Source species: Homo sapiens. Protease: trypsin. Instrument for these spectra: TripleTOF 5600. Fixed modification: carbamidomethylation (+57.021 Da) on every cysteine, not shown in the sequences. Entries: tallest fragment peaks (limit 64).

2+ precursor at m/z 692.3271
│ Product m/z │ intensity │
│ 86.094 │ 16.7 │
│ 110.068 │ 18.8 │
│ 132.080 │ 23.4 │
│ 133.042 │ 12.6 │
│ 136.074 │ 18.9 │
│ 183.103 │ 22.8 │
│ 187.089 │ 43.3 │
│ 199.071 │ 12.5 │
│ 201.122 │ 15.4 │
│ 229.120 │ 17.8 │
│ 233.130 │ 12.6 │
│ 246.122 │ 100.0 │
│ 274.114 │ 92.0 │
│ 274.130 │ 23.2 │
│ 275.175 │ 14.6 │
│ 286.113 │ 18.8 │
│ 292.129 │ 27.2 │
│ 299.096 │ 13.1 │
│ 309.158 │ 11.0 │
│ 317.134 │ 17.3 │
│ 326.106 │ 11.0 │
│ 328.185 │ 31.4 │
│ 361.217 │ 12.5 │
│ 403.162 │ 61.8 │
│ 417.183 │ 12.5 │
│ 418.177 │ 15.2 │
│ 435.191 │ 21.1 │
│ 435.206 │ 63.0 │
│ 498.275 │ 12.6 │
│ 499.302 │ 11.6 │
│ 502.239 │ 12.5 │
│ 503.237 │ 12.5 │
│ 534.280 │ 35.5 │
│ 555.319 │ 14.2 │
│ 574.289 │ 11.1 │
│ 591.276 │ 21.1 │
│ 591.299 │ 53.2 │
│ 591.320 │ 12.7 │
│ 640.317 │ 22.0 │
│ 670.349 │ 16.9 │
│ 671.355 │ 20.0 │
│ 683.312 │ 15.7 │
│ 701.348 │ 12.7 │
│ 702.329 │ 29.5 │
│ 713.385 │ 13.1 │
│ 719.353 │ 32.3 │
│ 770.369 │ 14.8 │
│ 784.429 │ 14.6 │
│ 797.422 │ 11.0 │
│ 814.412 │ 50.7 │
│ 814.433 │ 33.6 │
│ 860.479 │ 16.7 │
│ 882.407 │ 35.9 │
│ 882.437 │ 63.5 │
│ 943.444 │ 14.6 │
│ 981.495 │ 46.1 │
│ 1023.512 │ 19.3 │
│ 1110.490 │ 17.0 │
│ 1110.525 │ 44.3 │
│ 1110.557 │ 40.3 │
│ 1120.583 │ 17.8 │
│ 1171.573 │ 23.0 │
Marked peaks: y2 +QK 275.175, y3 +C 435.206, y4 +V 534.280, y5 +G 591.299, y6 +Q 719.353, y7 +Y 882.407, y8 +V 981.495, y9 +E 1110.525, b2 +SW 274.114, b3 +E 403.162, b4 +V 502.239, y3-NH3 418.177, y6-NH3 702.329, a2 246.122, prec-H2O(2+) 683.312, EV internal 229.120, Y immonium 136.074
Proposed sequence: SWEVYQGVCQK
Est. probability: 0.90
Next best: nothing close
Modifications: only the fixed ones | Formula: C61H90N16O19S | Calculated mass: 1382.6289 Da | Precursor mass error: +7.8 ppm | Share of listed intensity explained: 43% | Protein match: B2 bradykinin receptor (BDKRB2, P30411) | Location: 343-353 | Protein's organism: Homo sapiens | Precursor neutral mass: 1382.640 Da | Residues whose order the peaks leave open: S1-W2, Q10-K11